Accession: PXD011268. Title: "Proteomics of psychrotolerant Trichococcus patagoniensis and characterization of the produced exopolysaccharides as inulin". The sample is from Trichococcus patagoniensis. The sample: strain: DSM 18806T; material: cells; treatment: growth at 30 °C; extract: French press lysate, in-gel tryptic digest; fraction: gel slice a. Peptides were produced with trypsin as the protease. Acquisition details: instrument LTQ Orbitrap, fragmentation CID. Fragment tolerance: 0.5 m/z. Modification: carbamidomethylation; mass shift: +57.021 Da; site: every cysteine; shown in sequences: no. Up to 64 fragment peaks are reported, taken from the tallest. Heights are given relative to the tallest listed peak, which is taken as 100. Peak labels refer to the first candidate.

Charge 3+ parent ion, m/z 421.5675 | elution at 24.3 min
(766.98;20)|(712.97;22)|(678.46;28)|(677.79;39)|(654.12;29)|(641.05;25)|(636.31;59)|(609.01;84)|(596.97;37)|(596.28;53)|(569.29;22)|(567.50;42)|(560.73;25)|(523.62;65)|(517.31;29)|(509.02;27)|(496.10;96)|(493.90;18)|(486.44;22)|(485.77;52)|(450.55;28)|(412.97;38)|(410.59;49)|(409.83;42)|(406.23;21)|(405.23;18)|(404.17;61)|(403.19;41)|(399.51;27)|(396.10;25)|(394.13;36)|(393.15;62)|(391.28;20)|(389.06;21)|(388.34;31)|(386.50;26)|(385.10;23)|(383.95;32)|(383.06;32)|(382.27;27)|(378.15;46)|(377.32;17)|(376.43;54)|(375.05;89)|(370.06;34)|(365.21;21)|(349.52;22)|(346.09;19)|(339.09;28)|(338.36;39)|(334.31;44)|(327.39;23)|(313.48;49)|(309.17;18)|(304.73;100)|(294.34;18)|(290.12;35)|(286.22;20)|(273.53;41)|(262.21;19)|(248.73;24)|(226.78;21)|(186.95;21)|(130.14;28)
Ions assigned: 248.73 -> y4++ | 294.34 -> y2 | 403.19 -> y7++ | 485.77 -> b9++ | 496.10 -> y4 | 567.50 -> y10++
Candidate: EKLSPVLAMM[Oxidation]K, probability 0.45; else EKLSPVLAM[Oxidation]MK, probability 0.25
Neutral mass: 1261.681 Da